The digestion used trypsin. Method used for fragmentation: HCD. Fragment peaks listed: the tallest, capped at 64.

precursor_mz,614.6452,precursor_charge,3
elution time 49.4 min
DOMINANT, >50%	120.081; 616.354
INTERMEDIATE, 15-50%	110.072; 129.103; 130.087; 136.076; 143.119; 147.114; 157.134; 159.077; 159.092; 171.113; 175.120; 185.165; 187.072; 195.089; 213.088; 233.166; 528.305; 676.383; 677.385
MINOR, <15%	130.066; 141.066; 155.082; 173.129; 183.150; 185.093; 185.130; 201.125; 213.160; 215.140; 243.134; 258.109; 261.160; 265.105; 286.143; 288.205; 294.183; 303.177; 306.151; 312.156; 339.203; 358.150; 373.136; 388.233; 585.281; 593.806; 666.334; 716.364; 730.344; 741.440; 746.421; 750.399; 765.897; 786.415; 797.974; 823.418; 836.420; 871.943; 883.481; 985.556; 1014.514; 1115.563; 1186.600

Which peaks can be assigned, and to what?
y1 +R = 175.120, y7 = 746.421, y8 +H = 883.481, y9 +M = 1014.514, y10 +T = 1115.563, y11 +A = 1186.600, y11++ = 593.806, b2 +DA = 187.072, b3 +A = 258.109, b4 +D = 373.136, a2 = 159.077, H immonium = 110.072

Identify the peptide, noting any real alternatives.
DAADVAIATMHSGIQVSR (99%)